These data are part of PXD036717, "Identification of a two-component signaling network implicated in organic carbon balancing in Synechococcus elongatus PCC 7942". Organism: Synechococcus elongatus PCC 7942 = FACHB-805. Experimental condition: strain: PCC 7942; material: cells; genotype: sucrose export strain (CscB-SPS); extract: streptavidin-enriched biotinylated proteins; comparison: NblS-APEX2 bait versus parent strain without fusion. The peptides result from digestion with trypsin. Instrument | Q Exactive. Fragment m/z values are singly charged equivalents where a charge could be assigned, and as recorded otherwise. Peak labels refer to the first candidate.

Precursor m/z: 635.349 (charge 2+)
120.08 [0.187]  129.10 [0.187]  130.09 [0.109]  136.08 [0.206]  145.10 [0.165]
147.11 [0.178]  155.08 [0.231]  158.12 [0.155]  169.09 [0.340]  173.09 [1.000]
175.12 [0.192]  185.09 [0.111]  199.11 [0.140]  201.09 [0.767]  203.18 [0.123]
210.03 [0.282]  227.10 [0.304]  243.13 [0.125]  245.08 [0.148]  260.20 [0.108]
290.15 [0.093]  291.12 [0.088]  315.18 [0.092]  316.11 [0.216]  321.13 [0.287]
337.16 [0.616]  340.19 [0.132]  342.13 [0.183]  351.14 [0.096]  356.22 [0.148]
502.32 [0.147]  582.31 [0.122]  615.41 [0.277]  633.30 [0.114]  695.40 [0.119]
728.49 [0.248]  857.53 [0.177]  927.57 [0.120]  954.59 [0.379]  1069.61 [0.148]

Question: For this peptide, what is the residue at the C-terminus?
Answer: The residue is lysine (K).

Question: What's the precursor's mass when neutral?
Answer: 1268.683 Da, which is the difference m/z − 1.00728 multiplied by 2.

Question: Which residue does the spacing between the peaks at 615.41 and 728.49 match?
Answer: The gap comes to 113.08. The residue that fits is leucine or isoleucine (L/I), residue mass 113.08.

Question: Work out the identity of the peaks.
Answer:
| m/z | ion |
|---|---|
| 129.10 | y1-H2O+ |
| 130.09 | y1-NH3+ |
| 147.11 | y1+ |
| 173.09 | a2+ |
| 199.11 | int PE-CO |
| 201.09 | b2+ |
| 227.10 | int PE |
| 243.13 | int EI |
| 245.08 | int ED |
| 260.20 | y2+ |
| 316.11 | b3+ |
| 340.19 | int PEI |
| 342.13 | int EDP |
| 356.22 | int EIL |
| 502.32 | y4+ |
| 582.31 | int PEILE |
| 615.41 | y5+ |
| 695.40 | int PEILEL |
| 728.49 | y6+ |
| 857.53 | y7+ |
| 954.59 | y8+ |
| 1069.61 | y9+ |

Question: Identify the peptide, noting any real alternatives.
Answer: AEDPEILELLK
Confidence in the match: secure